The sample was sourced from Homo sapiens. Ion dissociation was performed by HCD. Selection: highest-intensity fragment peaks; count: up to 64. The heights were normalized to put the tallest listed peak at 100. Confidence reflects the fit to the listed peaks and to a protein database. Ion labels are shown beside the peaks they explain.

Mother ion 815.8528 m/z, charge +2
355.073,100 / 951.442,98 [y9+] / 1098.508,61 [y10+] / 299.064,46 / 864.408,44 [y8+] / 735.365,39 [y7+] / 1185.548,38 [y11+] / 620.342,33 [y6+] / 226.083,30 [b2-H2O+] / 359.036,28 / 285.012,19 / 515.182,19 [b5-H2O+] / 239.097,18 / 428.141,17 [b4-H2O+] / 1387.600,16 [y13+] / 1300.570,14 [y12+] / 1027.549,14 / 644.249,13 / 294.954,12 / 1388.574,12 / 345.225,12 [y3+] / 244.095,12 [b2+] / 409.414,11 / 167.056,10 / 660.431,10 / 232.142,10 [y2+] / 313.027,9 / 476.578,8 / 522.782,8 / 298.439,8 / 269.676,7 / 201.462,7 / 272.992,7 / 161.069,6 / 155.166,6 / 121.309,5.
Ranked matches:
1. ENSDSFSEDSSTLGR 99%
Modifications: none | Elemental formula: C64H99N19O31 | Calculated monoisotopic mass: 1629.6754 Da | Matched intensity: 55% | Protein's organism: Homo sapiens | Stretches of unproven order: E1-N2, S10-T12, G14-R15